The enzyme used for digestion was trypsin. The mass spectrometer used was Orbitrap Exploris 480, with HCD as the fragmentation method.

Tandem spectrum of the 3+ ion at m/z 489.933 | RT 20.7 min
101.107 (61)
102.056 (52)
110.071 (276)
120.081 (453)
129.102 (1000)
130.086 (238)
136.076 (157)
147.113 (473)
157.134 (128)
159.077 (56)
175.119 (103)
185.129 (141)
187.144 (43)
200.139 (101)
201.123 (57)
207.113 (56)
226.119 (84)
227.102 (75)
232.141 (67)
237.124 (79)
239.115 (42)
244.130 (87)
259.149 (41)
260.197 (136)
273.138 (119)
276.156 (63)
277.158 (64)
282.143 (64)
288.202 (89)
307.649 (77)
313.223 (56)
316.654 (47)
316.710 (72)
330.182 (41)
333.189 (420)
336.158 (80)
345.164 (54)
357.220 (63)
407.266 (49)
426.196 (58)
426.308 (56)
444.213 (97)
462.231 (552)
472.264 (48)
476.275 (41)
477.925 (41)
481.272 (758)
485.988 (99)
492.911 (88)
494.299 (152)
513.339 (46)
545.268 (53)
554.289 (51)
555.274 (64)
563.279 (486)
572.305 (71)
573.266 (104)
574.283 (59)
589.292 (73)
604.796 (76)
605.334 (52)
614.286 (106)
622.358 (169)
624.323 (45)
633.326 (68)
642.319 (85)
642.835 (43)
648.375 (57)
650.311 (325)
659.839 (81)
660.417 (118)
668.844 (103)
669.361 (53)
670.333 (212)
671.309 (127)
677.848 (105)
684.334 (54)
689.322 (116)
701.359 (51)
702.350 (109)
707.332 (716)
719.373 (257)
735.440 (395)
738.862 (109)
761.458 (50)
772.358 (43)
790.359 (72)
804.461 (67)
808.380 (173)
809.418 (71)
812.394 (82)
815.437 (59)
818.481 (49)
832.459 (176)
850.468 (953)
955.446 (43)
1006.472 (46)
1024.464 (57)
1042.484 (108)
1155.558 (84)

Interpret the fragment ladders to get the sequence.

The neutral mass is 1466.777 Da for the 3+ precursor at m/z 489.933.

y ions read from the C-terminal end; the starting point is water plus a proton (19.018):
y1 175.119: +156.101 = R
y2 232.141: +57.022 = G
y3 333.189: +101.048 = T
y4 462.231: +129.042 = E
y5 563.279: +101.048 = T
y6 650.311: +87.032 = S
y7 707.332: +57.021 = G
y8 808.380: +101.048 = T
y9 955.446: +147.066 = F
y10 1042.484: +87.038 = S
y11 1155.558: +113.074 = L/I
End of the y ladder to MH+: 312.23 = a stretch of undetermined residues

Take a proton (1.007) as the start and read the b series from the N-terminus:
b2 185.129: +184.122 = possibly A + L/I
b3 313.223: +128.094 = K
b4 426.308: +113.085 = L/I
b5 513.339: +87.031 = S
b6 660.417: +147.078 = F
b7 761.458: +101.041 = T
b8 818.481: +57.023 = G

What the steps support is [gap 184.122]KLSFTGSTETGR; they leave the rest open. Leu and Ile weigh the same, so both are written L.

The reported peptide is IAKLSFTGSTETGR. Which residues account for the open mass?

The gap of 184.122 is IA, calculated 184.121.
The peptide's calculated mass is 1466.773 Da.

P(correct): 0.99
Labelled peaks: immonium K at 101.107, immonium E at 102.056, immonium F at 120.081, a(2) at 157.134, y(1) at 175.119, b(2) at 185.129, y(2) at 232.141, y(5)-H2O^2 at 273.138, y(5)^2 at 282.143, b(3) at 313.223, y(6)-H2O^2 at 316.654, y(3) at 333.189, internal-SFT at 336.158, y(7)-H2O^2 at 345.164, b(4) at 426.308, y(4)-H2O at 444.213, y(4) at 462.231, b(5) at 513.339, y(5)-H2O at 545.268, y(5) at 563.279, y(12)-H2O^2 at 633.326, y(6) at 650.311, b(6) at 660.417, y(13)-H2O^2 at 668.844, y(13)^2 at 677.848, y(7)-H2O at 689.322, y(7) at 707.332, b(7) at 761.458, y(8)-H2O at 790.359, y(8) at 808.380, b(8) at 818.481, y(9) at 955.446, y(10)-H2O at 1024.464, y(10) at 1042.484, y(11) at 1155.558
Looks chimeric with: KDIQSFIK/2 at m/z 489.79, with y(1) at 147.113, b(2) at 244.130, y(2) at 260.197, y(3) at 407.266, y(4) at 494.299, b(5) at 572.305, y(5) at 622.358, b(6) at 719.373, y(6) at 735.440, b(7) at 832.459, y(7) at 850.468